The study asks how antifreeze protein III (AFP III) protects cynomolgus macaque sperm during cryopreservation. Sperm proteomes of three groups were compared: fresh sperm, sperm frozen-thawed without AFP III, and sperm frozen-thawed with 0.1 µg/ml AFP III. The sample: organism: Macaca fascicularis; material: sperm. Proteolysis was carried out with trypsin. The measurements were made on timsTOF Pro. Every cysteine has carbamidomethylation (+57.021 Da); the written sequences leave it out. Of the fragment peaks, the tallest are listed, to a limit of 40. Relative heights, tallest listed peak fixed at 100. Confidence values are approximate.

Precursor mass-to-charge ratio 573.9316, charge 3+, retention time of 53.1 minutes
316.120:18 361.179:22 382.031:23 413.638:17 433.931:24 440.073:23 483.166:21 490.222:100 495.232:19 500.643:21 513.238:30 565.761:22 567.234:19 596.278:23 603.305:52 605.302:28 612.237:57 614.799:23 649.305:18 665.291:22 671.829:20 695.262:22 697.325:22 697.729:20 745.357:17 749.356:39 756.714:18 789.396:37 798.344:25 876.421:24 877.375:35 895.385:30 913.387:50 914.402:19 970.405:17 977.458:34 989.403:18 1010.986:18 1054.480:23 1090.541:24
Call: ETFN[Deamidated]HLTSWLEDAR
P(correct): 0.80
Observed mass: 1718.773 Da
Fragment matches: 490.222 -> y4, 612.237 -> b5-H2O, 603.305 -> y5, 913.387 -> b8-H2O, 789.396 -> y6, 977.458 -> y8, 513.238 -> internal FN[Deamidated]HL, 605.302 -> y10-H2O²⁺, 1090.541 -> y9, 876.421 -> y7, 361.179 -> y3, 671.829 -> y11²⁺, 914.402 -> b8-NH3, 745.357 -> y12²⁺